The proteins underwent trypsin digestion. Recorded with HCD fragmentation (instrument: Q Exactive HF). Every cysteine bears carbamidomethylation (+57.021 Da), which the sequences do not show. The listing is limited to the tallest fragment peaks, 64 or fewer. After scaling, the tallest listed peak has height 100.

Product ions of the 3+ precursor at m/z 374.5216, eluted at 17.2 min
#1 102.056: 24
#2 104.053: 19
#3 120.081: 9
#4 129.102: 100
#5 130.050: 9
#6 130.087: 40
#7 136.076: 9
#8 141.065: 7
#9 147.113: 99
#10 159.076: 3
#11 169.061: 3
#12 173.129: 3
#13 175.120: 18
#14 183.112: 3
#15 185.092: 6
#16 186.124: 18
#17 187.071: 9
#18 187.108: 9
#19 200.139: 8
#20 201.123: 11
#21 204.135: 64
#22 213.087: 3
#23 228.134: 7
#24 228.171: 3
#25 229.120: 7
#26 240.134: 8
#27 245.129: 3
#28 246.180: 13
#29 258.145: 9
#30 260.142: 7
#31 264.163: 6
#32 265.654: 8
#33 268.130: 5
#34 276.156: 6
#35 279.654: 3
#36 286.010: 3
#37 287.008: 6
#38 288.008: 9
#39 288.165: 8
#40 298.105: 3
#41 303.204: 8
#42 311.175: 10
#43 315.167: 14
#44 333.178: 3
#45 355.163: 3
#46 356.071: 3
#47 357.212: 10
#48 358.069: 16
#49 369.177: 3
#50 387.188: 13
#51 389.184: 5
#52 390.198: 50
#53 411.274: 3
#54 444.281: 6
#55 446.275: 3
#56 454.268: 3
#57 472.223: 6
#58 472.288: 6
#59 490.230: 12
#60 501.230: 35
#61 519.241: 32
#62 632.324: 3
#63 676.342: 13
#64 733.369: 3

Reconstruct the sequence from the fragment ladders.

Precursor (3+) at m/z 374.5216: neutral mass 1120.543 Da.

Start at 19.018 (water plus a proton) and follow the y series from the C-terminus:
y1 147.113: +128.095 = K
y2 204.135: +57.022 = G
y3 333.178: +129.043 = E
y4 390.198: +57.020 = G
y5 519.241: +129.043 = E
y6 632.324: +113.083 = L/I
y7 733.369: +101.045 = T
Mass difference, last y ion to MH+: 388.18 = an unassigned stretch

Series: b; read from: N-terminus; start: a proton (1.007):
b2 260.142: +259.135 = a mass that would fit K + M
b3 389.184: +129.042 = E
b4 490.230: +101.046 = T

Combined: <gap 259.135>ETLEGEGK. These steps give only the mass of each gap. Mass does not tell L from I, so L stands for either.

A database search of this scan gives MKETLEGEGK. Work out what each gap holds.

259.135: MK, 259.135 by calculation
The whole peptide comes to 1120.543 Da, against 1120.543 measured.

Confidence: 0.99
Interpreted peaks: 129.102 is y1-18; 147.113 is y1; 204.135 is y2; 390.198 is y4; 130.087 is y1-17; 501.230 is y5-18; 519.241 is y5; 102.056 is imm. E; 104.053 is imm. M; 186.124 is y2-18; 315.167 is y3-18; 490.230 is b4; 187.108 is y2-17; 187.071 is internal EG; 258.145 is internal KE; 240.134 is internal KE-18; 260.142 is b2; 472.223 is b4-18; 389.184 is b3; 169.061 is internal EG-18; 733.369 is y7; 632.324 is y6; 159.076 is internal EG-28; 245.129 is y7(3+); 333.178 is y3